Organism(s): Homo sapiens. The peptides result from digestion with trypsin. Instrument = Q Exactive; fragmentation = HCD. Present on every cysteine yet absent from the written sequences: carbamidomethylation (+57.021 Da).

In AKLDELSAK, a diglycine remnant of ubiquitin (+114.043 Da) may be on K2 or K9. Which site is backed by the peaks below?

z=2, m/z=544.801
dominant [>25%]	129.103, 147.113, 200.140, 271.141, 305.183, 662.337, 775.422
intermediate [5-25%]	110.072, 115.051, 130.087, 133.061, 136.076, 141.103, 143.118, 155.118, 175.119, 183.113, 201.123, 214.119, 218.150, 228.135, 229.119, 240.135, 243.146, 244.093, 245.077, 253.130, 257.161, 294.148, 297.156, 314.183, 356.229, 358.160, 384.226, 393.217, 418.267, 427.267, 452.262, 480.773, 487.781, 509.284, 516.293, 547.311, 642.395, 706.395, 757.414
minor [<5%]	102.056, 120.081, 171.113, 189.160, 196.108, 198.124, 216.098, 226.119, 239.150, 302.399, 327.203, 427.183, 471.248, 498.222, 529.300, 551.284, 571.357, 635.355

The modification is on K2: AK(+114.04)LDELSAK. Take y3 at 305.183, y6 at 662.337 and y7 at 775.422: this evidence fits K2 and not K9.

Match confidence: firm, 99%
Peaks accounted for: y1 147.113, y2 218.150, y3 305.183, y4 418.267, y5 547.311, y6 662.337, y7 775.422, y8²⁺ 509.284, b2 314.183, b3 427.267, y1-H2O 129.103, y1-NH3 130.087, y2-H2O 200.140, y2-NH3 201.123, y5-H2O 529.300, y7-H2O 757.414, b2-NH3 297.156, internal LDE 358.160, internal LDEL 471.248, immonium E 102.056